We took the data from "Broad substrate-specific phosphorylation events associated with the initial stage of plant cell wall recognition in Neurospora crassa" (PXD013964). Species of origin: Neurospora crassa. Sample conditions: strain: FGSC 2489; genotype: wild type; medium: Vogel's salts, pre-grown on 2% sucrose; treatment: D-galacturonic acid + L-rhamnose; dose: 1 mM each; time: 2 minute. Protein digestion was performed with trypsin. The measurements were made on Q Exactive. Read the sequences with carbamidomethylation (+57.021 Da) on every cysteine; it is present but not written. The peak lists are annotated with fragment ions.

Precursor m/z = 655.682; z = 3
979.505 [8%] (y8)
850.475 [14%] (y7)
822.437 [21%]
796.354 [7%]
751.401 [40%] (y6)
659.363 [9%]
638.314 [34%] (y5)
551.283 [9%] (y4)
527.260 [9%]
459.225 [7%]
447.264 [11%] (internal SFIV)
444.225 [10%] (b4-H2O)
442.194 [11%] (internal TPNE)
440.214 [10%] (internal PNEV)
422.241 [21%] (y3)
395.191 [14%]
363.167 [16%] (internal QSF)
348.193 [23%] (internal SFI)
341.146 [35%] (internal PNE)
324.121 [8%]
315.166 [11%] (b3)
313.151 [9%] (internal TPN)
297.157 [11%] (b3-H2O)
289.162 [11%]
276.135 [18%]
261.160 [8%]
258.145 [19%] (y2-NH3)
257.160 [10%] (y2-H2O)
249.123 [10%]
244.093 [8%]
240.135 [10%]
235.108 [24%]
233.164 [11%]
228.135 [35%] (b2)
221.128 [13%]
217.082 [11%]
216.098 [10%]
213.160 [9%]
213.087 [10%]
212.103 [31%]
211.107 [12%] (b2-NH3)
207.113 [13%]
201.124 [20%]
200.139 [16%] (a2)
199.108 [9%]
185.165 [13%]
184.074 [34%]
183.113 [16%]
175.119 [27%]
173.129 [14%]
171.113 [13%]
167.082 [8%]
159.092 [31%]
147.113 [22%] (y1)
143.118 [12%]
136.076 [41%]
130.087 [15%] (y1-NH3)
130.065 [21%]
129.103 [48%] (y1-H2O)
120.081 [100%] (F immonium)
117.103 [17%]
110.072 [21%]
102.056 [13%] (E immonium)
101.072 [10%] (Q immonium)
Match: VQSFIVTPNEVLSEFQK (very high)
Molecular formula: C90H141N21O28; Monoisotopic mass: 1964.0255 Da; Intensity explained: 50%; Bonds covered: 9 of 16; Protein: Isoflavone reductase (NCU07167, Q1K5W9); Neutral mass: 1964.024 Da; Stretches of unproven order: V1-Q2, F4-N9, F15-Q16